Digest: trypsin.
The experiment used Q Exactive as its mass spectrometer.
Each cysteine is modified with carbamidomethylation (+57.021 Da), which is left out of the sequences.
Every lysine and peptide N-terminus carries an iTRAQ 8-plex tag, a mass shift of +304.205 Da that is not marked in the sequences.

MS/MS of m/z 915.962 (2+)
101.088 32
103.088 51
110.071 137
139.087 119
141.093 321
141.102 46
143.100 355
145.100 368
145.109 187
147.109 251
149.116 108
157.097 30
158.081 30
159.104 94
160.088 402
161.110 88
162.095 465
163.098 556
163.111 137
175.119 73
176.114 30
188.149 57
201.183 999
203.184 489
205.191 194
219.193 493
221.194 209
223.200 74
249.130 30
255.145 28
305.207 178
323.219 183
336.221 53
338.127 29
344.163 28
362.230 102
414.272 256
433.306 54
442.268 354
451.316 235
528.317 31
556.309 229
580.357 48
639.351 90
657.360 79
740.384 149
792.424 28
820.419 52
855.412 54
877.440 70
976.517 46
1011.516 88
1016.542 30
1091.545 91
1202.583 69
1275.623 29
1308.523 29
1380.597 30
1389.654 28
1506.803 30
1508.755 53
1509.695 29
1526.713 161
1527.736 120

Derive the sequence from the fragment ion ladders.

Precursor neutral mass is 1829.909 Da (m/z 915.962, charge state 2+).

Beginning at water plus a proton (19.018), read the y ions from the C-terminus:
y1 451.316: +432.298 = K(+304.21)
y2 580.357: +129.041 = E
y3 740.384: +160.027 = C(+57.02)
y4 855.412: +115.028 = D
y ion 1011.516: +156.104 = a gap that fits R, or G + V (order open)
y ion 1275.623: +264.107 = a gap that fits T + Y (order open)
y ion 1389.654: +114.031 = N
Delta (MH+ - last y): 441.26 = H with the terminal +304.21

b ions: N-terminus first, starting mass one proton (1.007):
b1 442.268: +441.261 = H with the terminal +304.21
b2 556.309: +114.041 = N
b3 657.360: +101.051 = T
b4 820.419: +163.059 = Y
b5 877.440: +57.021 = G
b6 976.517: +99.077 = V
b7 1091.545: +115.028 = D
Step from the last b ion to MH+ less water: 721.36 = a gap of unknown composition

So the match is HNTYGVDCEK, and its mass works out to 1829.919 Da.

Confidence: 0.99
Fragment matches:
| m/z | ion |
|---|---|
| 451.316 | y1 |
| 580.357 | y2 |
| 740.384 | y3 |
| 855.412 | y4 |
| 1011.516 | y6 |
| 1275.623 | y8 |
| 1389.654 | y9 |
| 442.268 | b1 |
| 556.309 | b2 |
| 657.360 | b3 |
| 820.419 | b4 |
| 877.440 | b5 |
| 976.517 | b6 |
| 1091.545 | b7 |
| 1380.597 | b9 |
| 433.306 | y1-H2O |
| 639.351 | b3-H2O |
| 414.272 | a1 |
| 528.317 | a2 |
| 792.424 | a4 |
| 110.071 | imm H |